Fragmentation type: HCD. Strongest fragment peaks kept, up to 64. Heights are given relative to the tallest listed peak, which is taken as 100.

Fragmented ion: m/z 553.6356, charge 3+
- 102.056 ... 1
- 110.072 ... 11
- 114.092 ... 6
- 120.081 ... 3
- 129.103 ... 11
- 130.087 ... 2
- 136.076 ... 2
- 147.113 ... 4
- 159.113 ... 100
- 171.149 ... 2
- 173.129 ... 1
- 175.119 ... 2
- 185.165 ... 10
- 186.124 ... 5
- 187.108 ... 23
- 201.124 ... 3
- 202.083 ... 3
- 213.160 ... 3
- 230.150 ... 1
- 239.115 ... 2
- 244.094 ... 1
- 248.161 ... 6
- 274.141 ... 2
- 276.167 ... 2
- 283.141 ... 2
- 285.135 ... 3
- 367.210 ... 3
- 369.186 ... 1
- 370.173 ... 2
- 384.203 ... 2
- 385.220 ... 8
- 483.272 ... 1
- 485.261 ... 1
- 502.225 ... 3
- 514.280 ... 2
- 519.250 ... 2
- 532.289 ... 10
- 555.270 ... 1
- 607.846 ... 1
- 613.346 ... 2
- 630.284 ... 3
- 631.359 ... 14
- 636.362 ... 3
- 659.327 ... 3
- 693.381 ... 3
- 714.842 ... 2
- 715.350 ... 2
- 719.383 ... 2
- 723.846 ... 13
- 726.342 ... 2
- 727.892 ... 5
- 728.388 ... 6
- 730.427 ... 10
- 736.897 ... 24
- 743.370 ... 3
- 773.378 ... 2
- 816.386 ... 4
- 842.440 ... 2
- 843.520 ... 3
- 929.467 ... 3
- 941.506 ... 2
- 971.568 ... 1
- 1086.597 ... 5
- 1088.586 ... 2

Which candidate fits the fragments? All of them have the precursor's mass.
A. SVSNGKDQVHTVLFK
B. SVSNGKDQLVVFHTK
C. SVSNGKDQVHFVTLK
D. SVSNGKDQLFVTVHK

B fits best.

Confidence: near certain, 99%
Peak labels: 110.07 -> imm(H) | 120.08 -> imm(F) | 129.10 -> y(1)-H2O | 130.09 -> y(1)-NH3 | 147.11 -> y(1) | 159.11 -> a(2) | 185.17 -> internal-LV-CO | 186.12 -> internal-GK | 187.11 -> b(2) | 202.08 -> internal-SN | 213.16 -> internal-LV | 230.15 -> y(2)-H2O | 239.12 -> internal-HT | 244.09 -> internal-DQ | 248.16 -> y(2) | 274.14 -> b(3) | 285.14 -> internal-FH | 367.21 -> y(3)-H2O | 370.17 -> b(4)-H2O | 384.20 -> internal-VFH | 385.22 -> y(3) | 483.27 -> internal-VVFH | 514.28 -> y(4)-H2O | 532.29 -> y(4) | 607.85 -> y(10) 2+ | 613.35 -> y(5)-H2O | 631.36 -> y(5) | 636.36 -> y(11) 2+ | 693.38 -> y(12) 2+ | 727.89 -> y(13)-H2O 2+ | 728.39 -> y(13)-NH3 2+ | 730.43 -> y(6) | 736.90 -> y(13) 2+ | 816.39 -> b(8) | 929.47 -> b(9) | 971.57 -> y(8) | 1086.60 -> y(9)